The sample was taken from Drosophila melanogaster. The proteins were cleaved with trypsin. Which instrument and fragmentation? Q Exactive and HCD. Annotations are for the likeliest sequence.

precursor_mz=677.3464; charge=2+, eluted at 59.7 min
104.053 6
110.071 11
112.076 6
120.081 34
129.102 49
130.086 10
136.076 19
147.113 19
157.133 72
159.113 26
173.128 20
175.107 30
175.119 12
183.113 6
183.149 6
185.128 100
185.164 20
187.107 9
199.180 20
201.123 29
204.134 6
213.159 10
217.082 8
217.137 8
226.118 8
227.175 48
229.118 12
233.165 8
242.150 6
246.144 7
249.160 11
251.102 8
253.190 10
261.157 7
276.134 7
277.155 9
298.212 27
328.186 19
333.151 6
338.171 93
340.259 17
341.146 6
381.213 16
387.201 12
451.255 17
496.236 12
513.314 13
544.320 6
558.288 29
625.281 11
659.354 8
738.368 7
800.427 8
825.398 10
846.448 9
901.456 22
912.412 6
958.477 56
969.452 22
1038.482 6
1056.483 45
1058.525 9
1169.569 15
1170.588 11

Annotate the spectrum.
- y1, 147.113
- y3, 381.213
- y4, 496.236
- y5, 625.281
- y6, 738.368
- y7, 825.398
- y9, 969.452
- y10, 1056.483
- y11, 1169.569
- b2, 185.128
- b3, 298.212
- y1-18, 129.102
- y1-17, 130.086
- y2-17, 277.155
- y10-18, 1038.482
- a2, 157.133
- imm(F), 120.081

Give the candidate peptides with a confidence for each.
ALLSGSSLEDSFK, probability 99%

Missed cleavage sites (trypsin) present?
None present.